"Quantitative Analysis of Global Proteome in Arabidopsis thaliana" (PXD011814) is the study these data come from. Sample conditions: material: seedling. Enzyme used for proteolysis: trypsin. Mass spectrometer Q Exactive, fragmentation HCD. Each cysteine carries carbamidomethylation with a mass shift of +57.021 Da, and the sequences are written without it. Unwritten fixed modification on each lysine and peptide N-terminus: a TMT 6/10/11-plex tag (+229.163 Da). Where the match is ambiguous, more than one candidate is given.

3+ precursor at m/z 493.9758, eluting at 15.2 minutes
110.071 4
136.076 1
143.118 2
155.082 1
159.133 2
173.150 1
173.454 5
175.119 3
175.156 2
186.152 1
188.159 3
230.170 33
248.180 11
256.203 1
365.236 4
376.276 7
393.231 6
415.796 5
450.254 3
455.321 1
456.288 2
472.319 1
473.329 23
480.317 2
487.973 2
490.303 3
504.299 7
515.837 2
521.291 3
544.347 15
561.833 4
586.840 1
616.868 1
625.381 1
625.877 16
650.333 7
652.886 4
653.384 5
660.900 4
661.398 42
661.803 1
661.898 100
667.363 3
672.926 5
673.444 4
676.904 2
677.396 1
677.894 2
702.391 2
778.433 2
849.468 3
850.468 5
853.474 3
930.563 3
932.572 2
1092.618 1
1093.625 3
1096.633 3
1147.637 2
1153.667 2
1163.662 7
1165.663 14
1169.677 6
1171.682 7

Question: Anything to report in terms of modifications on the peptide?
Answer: No, nothing to report.

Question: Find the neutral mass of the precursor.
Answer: 1478.906 Da, the result of (m/z minus 1.00728) times 3.

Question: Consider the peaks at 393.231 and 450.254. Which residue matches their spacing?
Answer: With a residue mass of 57.021, glycine (G) matches the gap of 57.023.

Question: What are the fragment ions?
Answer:
| m/z | ion |
|---|---|
| 376.28 | y1 +K |
| 473.33 | y2 +P |
| 415.80 | y3++ +K |
| 480.32 | y4++ +E |
| 515.84 | y5++ +A |
| 544.35 | y6++ +G |
| 393.23 | b1 +Y |
| 450.25 | b2 +G |
| 521.29 | b3 +A |
| 650.33 | b4 +E |
| 504.30 | b5++ +K |
| 365.24 | a1 |
| 487.97 | p-H2O+++ |
| 136.08 | immonium Y |
| 230.17 | tag ion |

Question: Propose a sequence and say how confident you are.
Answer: YGAEKPK (0.99)

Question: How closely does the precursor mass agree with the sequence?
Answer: The error is -0.7 ppm relative to the theoretical m/z of 493.9761.